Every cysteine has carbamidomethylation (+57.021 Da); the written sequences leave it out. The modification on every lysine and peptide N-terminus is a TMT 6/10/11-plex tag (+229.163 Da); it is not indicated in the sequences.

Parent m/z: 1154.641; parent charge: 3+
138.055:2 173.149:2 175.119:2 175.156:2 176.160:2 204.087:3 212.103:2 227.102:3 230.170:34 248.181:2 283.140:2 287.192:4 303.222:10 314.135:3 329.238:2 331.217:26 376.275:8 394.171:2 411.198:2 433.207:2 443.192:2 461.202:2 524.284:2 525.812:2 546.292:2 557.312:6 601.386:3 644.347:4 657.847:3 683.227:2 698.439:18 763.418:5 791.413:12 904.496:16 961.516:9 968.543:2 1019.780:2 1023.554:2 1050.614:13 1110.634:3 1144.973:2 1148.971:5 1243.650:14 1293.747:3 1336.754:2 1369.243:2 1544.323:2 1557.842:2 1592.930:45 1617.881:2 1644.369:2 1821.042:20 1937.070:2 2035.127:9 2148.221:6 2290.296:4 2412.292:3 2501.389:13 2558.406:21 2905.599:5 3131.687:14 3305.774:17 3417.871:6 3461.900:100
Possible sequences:
1) TPESFLGPNAALVDLDSLVSRPGPTPPGAK (prob. 0.99)
PTMs: only the fixed ones
Molecular formula: C150[13C]8H255N37[15N]2O47
Cleavages seen: 18 of 29
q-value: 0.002
Taxon: Homo sapiens
Neutral mass: 3460.901 Da
Peak labels: 376.275 [y1], 601.386 [y4], 698.439 [y5], 1050.614 [y9], 525.812 [y9++], 1293.747 [y11], 1592.930 [y14], 1821.042 [y16], 968.543 [y17++], 2035.127 [y18], 2148.221 [y19], 2290.296 [y21], 2501.389 [y23], 2558.406 [y24], 2905.599 [y27], 3131.687 [y29], 331.217 [b1], 557.312 [b3], 644.347 [b4], 791.413 [b5], 904.496 [b6], 961.516 [b7], 1243.650 [b10], 2412.292 [b21], 1557.842 [y29-NH3++], 303.222 [a1], 763.418 [a5], 1148.971 [precursor-NH3+++], 3461.900 [precursor], 212.103 [int PN], 227.102 [int PE], 283.140 [int PNA], 314.135 [int PES], 461.202 [int PESF], 230.170 [whole tag]

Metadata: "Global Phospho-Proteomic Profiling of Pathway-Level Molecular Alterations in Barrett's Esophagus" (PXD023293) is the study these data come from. In terms of species, the sample is from Homo sapiens. Recorded for this sample: material: esophageal biopsy; multiplexed: Barrett's esophagus, paired adjacent normal and non-Barrett's control biopsies. Cleaved with trypsin. Acquired on Q Exactive HF-X. Multiply charged fragments may be listed at their singly charged m/z, since the data were charge-deconvoluted.